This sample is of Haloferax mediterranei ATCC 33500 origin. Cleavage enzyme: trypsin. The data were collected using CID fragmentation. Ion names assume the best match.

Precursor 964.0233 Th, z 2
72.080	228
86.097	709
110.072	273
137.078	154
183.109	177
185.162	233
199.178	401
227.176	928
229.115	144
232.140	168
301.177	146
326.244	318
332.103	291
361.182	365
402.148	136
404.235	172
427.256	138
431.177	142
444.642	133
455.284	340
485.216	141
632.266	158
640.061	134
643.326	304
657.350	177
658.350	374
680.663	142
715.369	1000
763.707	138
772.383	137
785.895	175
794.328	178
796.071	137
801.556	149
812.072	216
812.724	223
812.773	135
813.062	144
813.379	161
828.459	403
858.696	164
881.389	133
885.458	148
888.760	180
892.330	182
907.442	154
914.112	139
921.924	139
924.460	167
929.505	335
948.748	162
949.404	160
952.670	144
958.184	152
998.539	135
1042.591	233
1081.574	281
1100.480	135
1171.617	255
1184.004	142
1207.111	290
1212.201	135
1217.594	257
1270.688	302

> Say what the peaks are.
232.140 y2 +GR, 361.182 y3 +E, 658.350 y6 +PTV, 715.369 y7 +G, 828.459 y8 +L, 929.505 y9 +T, 1042.591 y10 +L, 1171.617 y11 +E, 1270.688 y12 +V, 227.176 b2 +IL, 657.350 b6, 885.458 b8 +VE, 998.539 b9 +L, 1081.574 b10-H2O, 199.178 a2, 431.177 internal SEDV, 72.080 Imm-V, 86.097 Imm-L/I

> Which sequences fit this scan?
ILSEDVVELTLGPTVEGR, 0.99